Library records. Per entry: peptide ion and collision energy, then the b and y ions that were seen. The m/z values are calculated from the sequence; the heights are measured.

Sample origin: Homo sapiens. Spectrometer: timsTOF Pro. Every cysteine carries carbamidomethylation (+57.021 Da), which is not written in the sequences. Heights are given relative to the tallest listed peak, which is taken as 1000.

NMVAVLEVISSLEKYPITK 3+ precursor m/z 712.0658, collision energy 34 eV
(246.091,459) <b2>
(345.159,583) <b3>
(416.196,323) <b4>
(458.297,571) <y4>
(621.361,235) <y5>
(628.349,453) <b6>
(639.869,465) <y11(2+)>
(689.403,512) <y12(2+)>
(753.924,624) <y13(2+)>
(810.466,624) <y14(2+)>
(838.950,53) <b15(2+)>
(856.460,382) <b8>
(860.001,453) <y15(2+)>
(878.498,406) <y7>
(895.519,1000) <y16(2+)>
(945.053,394) <y17(2+)>
(994.542,53) <b18(2+)>
(1078.614,329) <y9>
(1165.646,288) <y10>
(1278.730,182) <y11>

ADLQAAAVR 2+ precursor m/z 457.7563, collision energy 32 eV
(345.224,1000) <y3>
(416.262,906) <y4>
(487.299,457) <y5>
(615.357,370) <y6>
(641.325,65) <b7>
(843.468,297) <y8>

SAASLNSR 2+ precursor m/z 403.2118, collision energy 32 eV
(376.194,314) <y3>
(489.278,420) <y4>
(576.310,349) <y5>
(647.347,1000) <y6>
(718.384,314) <y7>

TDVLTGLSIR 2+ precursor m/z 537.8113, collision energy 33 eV
(375.235,229) <y3>
(488.319,167) <y4>
(545.341,1000) <y5>
(587.304,507) <b6>
(646.388,799) <y6>
(759.472,278) <y7>
(858.541,271) <y8>

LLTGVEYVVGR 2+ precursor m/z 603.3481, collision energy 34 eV
(331.209,355) <y3>
(430.277,305) <y4>
(593.341,1000) <y5>
(722.383,232) <y6>
(821.452,359) <y7>
(878.473,39) <y8>
(979.521,313) <y9>
(1092.605,251) <y10>

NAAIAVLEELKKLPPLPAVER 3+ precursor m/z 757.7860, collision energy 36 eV
(257.124,242) <b3>
(370.208,429) <b4>
(439.758,722) <y8(2+)>
(540.314,215) <b6>
(571.320,128) <y5>
(653.398,160) <b7>
(684.404,292) <y6>
(697.424,594) <b13(2+)>
(745.951,511) <b14(2+)>
(781.457,434) <y7>
(809.980,557) <y14(2+)>
(866.522,283) <y15(2+)>
(878.509,566) <y8>
(911.483,269) <b9>
(916.056,388) <y16(2+)>
(951.575,598) <y17(2+)>
(991.594,160) <y9>
(1008.117,329) <y18(2+)>
(1024.567,41) <b10>
(1043.635,1000) <y19(2+)>
(1119.688,146) <y10>